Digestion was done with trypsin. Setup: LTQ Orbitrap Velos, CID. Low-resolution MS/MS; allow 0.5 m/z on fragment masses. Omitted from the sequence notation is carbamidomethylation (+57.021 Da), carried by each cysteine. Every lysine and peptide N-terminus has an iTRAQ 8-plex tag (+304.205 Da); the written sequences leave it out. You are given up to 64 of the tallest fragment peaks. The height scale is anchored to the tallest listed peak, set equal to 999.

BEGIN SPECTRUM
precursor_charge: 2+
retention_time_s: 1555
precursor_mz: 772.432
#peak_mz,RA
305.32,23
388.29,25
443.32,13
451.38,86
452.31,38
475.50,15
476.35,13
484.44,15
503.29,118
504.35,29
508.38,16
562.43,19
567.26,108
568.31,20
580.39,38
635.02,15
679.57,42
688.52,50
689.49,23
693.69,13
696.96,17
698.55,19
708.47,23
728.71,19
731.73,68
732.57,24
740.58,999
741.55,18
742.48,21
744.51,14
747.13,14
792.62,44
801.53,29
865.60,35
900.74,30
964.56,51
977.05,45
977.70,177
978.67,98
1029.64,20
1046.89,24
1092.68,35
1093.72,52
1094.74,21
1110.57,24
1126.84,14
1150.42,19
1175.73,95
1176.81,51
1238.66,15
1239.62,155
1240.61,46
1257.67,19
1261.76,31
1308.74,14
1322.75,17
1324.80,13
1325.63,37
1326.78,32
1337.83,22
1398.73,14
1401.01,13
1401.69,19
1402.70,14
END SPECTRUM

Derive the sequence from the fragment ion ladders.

A neutral mass of 1542.849 Da follows from the precursor at m/z 772.432 with charge 2+.

y ions read from the C-terminal end; the starting point is water plus a proton (19.018):
y1 451.38: +432.36 = K(+304.21)
y2 580.39: +129.01 = E
y3 679.57: +99.18 = V
y4 792.62: +113.05 = L/I
y6 977.70: +185.08 = possibly A + N, or G + Q (order not shown)
y7 1092.68: +114.98 = D
Last y ion to whole peptide (MH+): 451.18 = maybe F, or M(+15.99), after taking off the terminal +304.21

b series | from N-terminus | start H+ (1.007):
b2 567.26: +566.25 = possibly D + F, or D + M(+15.99), or M + M, or V + Y, after taking off the terminal +304.21 (order not shown)
b? 865.60: +298.34 = a stretch that the mass alone does not identify
b? 964.56: +98.96 = V
b? 1093.72: +129.16 = E
Interval from the last b ion to the full peptide (MH+ less H2O): 432.13 = K(+304.21)

From these steps alone: <451.18>D<185.08>LVEK. L = Leu or Ile.

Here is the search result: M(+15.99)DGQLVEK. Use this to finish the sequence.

The gap of 451.18 is (+304.21)-M(+15.99), calculated 451.241.
The gap of 185.08 is GQ, calculated 185.080.
Peptide mass: 1542.854 Da (calculated).

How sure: 99%
Matched peaks: 451.38 is y1 | 567.26 is b2 | 568.31 is b2 isotope | 580.39 is y2 | 679.57 is y3 | 792.62 is y4 | 865.60 is b5 | 964.56 is b6 | 977.70 is y6 | 978.67 is y6 isotope | 1092.68 is y7 | 1093.72 is b7 | 1094.74 is b7 isotope